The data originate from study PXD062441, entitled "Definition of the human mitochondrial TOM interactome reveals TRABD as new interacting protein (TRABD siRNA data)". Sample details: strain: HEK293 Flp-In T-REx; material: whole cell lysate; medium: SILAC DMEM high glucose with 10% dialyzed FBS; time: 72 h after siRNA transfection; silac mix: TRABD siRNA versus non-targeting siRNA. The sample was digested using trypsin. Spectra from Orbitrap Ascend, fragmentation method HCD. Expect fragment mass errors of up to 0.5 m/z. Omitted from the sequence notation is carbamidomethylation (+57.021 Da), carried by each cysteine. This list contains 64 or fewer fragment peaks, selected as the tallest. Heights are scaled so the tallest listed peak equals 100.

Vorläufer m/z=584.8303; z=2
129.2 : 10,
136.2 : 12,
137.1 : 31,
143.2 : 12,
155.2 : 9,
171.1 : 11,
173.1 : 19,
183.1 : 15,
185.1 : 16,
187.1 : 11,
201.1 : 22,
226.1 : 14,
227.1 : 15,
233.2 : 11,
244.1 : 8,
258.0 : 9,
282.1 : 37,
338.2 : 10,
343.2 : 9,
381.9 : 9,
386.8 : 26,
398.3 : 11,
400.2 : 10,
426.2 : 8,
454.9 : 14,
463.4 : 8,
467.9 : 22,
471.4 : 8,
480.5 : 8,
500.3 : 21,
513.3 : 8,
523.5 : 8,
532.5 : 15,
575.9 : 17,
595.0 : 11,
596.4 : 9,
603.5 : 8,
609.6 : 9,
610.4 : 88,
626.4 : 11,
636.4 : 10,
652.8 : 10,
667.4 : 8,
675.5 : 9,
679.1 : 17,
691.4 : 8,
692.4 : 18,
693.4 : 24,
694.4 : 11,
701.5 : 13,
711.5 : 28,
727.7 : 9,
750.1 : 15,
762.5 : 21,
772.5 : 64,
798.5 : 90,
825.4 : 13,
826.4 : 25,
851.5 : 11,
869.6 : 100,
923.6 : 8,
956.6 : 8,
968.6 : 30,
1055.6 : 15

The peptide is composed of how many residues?
Length: 11 residues.

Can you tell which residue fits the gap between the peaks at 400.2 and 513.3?
Gap of 113.1 observed, consistent with residue mass 113.1 for leucine or isoleucine (L/I).

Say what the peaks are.
y1 +R[+10.0083] 185.1, y3 +SQ 400.2, y4 +I 513.3, y5 +P 610.4, y6 +T 711.5, y7 +S 798.5, y8 +A 869.6, y9 +V 968.6, y10 +S 1055.6, b2 +LS 201.1, y6-H2O 693.4, y8-H2O 851.5, y8-H2O++ 426.2, b2-H2O 183.1, b3-H2O 282.1, a2 173.1, a4 343.2, a10 956.6, prec-H2O++ 575.9

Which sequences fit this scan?
LSVASTPISQR[+10.0083]
Est. probability: 0.99

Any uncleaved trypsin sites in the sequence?
No.

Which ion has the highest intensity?
The peak at m/z 869.6 belongs to y8, i.e. the last 8 residues (ASTPISQR), charge 1+.

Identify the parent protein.
Nucleolar and spindle-associated protein 1 (NUSAP1, Q9BXS6), residues 239 to 249.